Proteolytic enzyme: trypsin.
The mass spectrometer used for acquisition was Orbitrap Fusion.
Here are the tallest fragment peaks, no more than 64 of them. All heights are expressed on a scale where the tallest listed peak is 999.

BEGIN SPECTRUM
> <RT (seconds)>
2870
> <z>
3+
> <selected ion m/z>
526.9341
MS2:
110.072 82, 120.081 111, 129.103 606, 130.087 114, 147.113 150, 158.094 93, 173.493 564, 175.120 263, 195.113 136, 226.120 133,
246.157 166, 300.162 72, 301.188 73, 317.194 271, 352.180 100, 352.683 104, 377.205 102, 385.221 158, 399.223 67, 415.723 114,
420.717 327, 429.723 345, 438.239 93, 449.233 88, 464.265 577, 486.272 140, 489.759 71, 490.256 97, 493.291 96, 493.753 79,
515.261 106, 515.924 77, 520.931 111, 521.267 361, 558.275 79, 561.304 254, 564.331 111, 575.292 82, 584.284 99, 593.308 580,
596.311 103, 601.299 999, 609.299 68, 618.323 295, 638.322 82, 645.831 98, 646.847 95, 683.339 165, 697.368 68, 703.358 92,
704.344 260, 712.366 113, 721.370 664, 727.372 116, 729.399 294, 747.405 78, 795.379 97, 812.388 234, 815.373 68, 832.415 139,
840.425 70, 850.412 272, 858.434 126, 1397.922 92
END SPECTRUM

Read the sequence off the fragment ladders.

The uncharged mass of the precursor at m/z 526.9341 (3+) is 1577.780 Da.

Reading the y ions from the C-terminus, with water plus a proton (19.018) as the start:
y1 175.120: +156.102 = R
y2 246.157: +71.037 = A
y3 317.194: +71.037 = A
y4 464.265: +147.071 = F
y5 593.308: +129.043 = E
y6 721.370: +128.062 = Q
y7 850.412: +129.042 = E
Step from the last y ion to MH+: 728.38 = residues not identified by this step

For the b series, read from the N-terminus and start from a proton (1.007):
b? 385.221: +384.214 = residues not identified by this step
b? 486.272: +101.051 = T
b? 601.299: +115.027 = D
b? 729.399: +128.100 = K
b? 858.434: +129.035 = E

From these steps alone: (384.214 Da)TDKEQEFAAR.

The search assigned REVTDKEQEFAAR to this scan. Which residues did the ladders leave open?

REV weighs 384.212, for the gap of 384.214.
Total: 1577.780 Da calculated, 1577.780 Da from the precursor.

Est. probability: 99%
Assignments: 175.120 -> y1 | 246.157 -> y2 | 317.194 -> y3 | 464.265 -> y4 | 593.308 -> y5 | 721.370 -> y6 | 850.412 -> y7 | 489.759 -> y8^2 | 385.221 -> b3 | 486.272 -> b4 | 601.299 -> b5 | 729.399 -> b6 | 858.434 -> b7 | 429.723 -> b7^2 | 493.753 -> b8^2 | 558.275 -> b9^2 | 158.094 -> y1-17 | 575.292 -> y5-18 | 703.358 -> y6-18 | 704.344 -> y6-17 | 352.180 -> y6-18^2 | 638.322 -> y11-18^2 | 712.366 -> b6-17 | 840.425 -> b7-18 | 420.717 -> b7-18^2 | 520.931 -> precursor-18^3 | 521.267 -> precursor-17^3 | 120.081 -> F immonium